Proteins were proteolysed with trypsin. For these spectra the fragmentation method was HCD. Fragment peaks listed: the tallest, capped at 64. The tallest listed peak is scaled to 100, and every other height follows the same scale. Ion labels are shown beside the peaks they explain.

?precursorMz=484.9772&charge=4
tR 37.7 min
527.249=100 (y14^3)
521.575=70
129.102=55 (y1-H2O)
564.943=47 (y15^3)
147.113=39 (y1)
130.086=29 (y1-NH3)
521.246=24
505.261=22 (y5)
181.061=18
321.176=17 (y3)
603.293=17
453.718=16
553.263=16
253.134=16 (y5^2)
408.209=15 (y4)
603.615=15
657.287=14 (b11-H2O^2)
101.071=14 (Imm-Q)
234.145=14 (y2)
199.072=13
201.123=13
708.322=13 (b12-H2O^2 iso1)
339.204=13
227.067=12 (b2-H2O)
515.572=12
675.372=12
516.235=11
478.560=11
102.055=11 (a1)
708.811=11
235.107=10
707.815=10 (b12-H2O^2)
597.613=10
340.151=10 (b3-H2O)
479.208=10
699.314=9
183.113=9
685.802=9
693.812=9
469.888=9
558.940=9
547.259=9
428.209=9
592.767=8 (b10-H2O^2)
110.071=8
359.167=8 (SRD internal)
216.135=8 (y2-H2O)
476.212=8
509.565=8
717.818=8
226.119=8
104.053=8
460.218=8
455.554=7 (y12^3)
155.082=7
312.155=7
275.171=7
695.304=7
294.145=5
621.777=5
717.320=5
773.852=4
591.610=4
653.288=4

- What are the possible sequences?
  EDLQSSRDRDETPSSSK
Match confidence: very strong

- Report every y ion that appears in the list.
  y1, y2, y3, y4, y5, y12, y14 and y15.

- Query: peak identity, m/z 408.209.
  Identity of m/z 408.209: y4 - the last 4 residues (SSSK), charge 1+.

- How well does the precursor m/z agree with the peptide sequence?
  The deviation from the calculated m/z of 484.9765 is +1.4 ppm.